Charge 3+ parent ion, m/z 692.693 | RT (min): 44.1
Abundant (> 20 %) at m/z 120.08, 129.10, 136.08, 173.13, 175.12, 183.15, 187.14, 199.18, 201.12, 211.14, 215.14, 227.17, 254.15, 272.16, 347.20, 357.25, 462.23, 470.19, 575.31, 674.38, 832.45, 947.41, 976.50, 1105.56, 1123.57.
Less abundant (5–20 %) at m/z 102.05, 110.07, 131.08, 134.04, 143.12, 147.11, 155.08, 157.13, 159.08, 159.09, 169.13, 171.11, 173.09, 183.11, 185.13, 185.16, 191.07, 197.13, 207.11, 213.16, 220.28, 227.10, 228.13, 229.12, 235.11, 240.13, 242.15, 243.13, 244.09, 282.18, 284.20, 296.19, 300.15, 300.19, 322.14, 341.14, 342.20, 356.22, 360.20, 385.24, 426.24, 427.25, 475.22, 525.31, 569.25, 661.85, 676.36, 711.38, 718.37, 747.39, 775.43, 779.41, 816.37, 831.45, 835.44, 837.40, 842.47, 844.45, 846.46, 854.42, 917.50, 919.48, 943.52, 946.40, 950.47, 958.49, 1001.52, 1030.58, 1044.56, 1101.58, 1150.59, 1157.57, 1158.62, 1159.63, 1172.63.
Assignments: 102.05: Imm-E | 120.08: Imm-F | 175.12: y1+ | 187.14: a2+ | 197.13: b2-H2O+ | 215.14: b2+ | 254.15: b3-H2O+ | 272.16: b3+ | 341.14: int(PEN) | 347.20: y3+ | 357.25: a4+ | 385.24: b4+ | 462.23: y4+ | 470.19: int(PENQ(+0.98)) | 569.25: int(PENQ(+0.98)V) | 575.31: y5+ | 674.38: y6+ | 775.43: y7+ | 832.45: y8+ | 837.40: b8-NH3+ | 854.42: b8+ | 919.48: y9+ | 958.49: y10-H2O+ | 976.50: y10+ | 1105.56: y11-H2O+ | 1123.57: y11+
Potential peptides:
* ITGLPENQ(+0.98)VFGSGTVLDTAR | 50%
* ITGLPEN(+0.98)QVFGSGTVLDTAR | 45%
Neutral mass: 2075.057 Da

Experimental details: Experimental condition: organism: Homo sapiens; material: ancient dental calculus; protein fraction: insoluble (GuHCl). Proteins were cut into peptides with trypsin.